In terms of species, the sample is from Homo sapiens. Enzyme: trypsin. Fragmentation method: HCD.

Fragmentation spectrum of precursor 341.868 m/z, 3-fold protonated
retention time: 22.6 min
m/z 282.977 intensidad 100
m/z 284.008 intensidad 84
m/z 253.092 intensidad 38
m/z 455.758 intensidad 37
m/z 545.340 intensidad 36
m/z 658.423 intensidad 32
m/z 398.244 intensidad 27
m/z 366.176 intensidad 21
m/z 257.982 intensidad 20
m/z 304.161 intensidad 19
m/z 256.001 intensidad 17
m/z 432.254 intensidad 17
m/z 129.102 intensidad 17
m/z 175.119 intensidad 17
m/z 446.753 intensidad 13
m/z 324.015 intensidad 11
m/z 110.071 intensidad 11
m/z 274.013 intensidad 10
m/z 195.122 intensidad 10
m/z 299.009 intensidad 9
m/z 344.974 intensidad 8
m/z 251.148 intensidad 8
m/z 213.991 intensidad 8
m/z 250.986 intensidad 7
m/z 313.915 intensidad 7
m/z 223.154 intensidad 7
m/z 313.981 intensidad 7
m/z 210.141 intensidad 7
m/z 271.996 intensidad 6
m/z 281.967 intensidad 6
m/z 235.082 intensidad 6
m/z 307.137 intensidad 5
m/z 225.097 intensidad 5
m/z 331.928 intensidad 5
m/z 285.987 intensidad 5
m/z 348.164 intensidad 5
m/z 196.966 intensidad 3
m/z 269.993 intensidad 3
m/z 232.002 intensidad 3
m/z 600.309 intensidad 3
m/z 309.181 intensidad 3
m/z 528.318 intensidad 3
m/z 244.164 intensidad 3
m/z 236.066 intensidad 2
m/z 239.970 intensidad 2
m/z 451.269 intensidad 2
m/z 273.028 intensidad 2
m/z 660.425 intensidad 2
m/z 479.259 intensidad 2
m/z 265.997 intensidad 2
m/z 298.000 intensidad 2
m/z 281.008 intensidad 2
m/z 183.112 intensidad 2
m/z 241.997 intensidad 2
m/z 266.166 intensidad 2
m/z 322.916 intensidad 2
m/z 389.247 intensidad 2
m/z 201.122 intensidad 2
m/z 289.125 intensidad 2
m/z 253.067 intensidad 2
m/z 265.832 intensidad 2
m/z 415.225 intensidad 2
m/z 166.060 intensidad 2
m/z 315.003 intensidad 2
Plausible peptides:
* LDHIIKER (prob. 99%)
Modified residues: none
Molecular formula: C45H78N14O13
Calculated mass: 1022.5873 Da
Share of listed intensity explained: 35%
Backbone bonds with an ion: 7 of 7
Protein: Pescadillo homolog (PES1, O00541)
Taxon: Homo sapiens
Precursor neutral mass: 1022.582 Da
Order taken from the database: none
Matched peaks: y1 = 175.119, y2 = 304.161, y3 = 432.254, y4 = 545.340, y5 = 658.423, y6++ = 398.244, y6+++ = 265.832, y7++ = 455.758, b3 = 366.176, b4 = 479.259, y3-NH3 = 415.225, y4-NH3 = 528.318, y7-H2O++ = 446.753, b3-H2O = 348.164, a2 = 201.122, a4 = 451.269, immonium H = 110.071